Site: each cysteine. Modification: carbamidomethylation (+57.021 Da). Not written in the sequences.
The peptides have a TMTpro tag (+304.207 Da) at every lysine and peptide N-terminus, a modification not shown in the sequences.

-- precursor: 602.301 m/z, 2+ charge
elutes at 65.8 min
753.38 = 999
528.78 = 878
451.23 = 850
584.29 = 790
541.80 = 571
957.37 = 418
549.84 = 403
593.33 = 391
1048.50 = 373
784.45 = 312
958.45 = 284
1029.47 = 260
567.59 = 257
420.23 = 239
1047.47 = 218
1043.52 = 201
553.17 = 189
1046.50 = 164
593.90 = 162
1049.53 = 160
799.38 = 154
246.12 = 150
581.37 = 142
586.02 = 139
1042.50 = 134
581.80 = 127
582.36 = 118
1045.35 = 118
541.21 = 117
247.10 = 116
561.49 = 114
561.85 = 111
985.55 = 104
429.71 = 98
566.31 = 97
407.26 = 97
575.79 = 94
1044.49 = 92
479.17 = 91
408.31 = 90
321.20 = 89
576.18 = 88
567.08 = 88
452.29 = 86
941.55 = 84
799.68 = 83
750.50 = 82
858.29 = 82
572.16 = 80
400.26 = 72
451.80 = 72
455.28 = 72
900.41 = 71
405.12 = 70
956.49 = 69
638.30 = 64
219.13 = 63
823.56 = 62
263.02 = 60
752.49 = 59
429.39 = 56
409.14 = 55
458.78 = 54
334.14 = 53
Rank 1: DFADFER
How sure: secure
Other candidates: none
Mods: only the fixed ones | Share of listed intensity explained: 27% | Backbone bonds with an ion: 5 of 6 | Protein match: beta-N-acetylhexosaminidase (KY5_3101c, A0A291Q8U4) | Taxon: Streptomyces formicae | Order taken from the database: F2-A3
Explained peaks:
420.23  b1
451.23  y3
566.31  y4
593.33  p-H2O(2+)
638.30  b3
753.38  b4
784.45  y6
900.41  b5
1029.47  b6

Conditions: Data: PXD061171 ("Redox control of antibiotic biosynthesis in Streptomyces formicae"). The origin of the sample is Streptomyces formicae. The sample: material: whole-cell biomass; medium: SFM agar; time: 5 days growth. Digestion: trypsin. Data were collected with CID fragmentation on Orbitrap Eclipse. Fragment tolerance: 0.5 m/z.